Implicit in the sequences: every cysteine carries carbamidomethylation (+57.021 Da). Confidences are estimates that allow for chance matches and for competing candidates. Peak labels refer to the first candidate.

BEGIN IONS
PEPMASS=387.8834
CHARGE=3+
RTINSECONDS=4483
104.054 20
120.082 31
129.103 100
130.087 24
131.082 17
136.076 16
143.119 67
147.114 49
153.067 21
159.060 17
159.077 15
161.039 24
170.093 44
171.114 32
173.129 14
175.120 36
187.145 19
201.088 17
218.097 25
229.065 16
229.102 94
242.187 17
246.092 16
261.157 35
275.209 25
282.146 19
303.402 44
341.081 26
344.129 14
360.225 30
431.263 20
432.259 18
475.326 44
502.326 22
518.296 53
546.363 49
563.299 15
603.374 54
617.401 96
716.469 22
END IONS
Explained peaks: {"y1": 147.114, "y2": 275.209, "y4": 475.326, "y5": 546.363, "y6": 617.401, "y7": 716.469, "b2": 246.092, "y1-H2O": 129.103, "y1-NH3": 130.087, "b2-NH3": 229.065, "a2": 218.097, "imm M": 104.054}
Match: NMEAVAASLKK
Conf.: firm
Mods: none
Elemental formula: C49H88N14O16S
Precursor mass error: +5.2 ppm
Matched intensity: 37%
Precursor neutral mass: 1160.628 Da

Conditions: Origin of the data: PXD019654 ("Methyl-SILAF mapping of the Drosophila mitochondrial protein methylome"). Source species: Drosophila melanogaster. The sample was digested using trypsin. Fragmentation type: HCD.